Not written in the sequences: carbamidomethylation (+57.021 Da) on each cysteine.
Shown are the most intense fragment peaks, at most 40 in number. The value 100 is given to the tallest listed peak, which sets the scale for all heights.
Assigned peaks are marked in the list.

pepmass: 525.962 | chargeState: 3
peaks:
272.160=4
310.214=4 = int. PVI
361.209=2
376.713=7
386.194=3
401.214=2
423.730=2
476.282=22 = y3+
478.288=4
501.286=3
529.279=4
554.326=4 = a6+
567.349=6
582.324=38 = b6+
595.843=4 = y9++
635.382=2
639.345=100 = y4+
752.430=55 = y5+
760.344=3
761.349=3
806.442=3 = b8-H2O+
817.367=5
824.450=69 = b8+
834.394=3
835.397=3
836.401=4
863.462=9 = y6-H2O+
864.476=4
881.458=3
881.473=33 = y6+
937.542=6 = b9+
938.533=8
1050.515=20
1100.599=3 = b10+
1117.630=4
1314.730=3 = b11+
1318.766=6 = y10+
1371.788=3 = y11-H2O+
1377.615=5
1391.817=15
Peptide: DAAKPVIELYK[+86.0368]SR
Confidence in the match: high, 90%
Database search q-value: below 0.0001 | Source protein: Adenylate kinase 4, mitochondrial (Ak4, Q9WUR9) | Protein positions: 176-188 | Protein's organism: Mus musculus | Order taken from the database: D1-A3, P5-V6, S12-R13

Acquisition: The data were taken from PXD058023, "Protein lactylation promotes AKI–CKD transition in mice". Organism(s): Mus musculus. Sample conditions: material: kidney. The peptides result from digestion with trypsin. The data come from timsTOF Pro. The software merged each recognised isotope cluster into one peak at charge 1.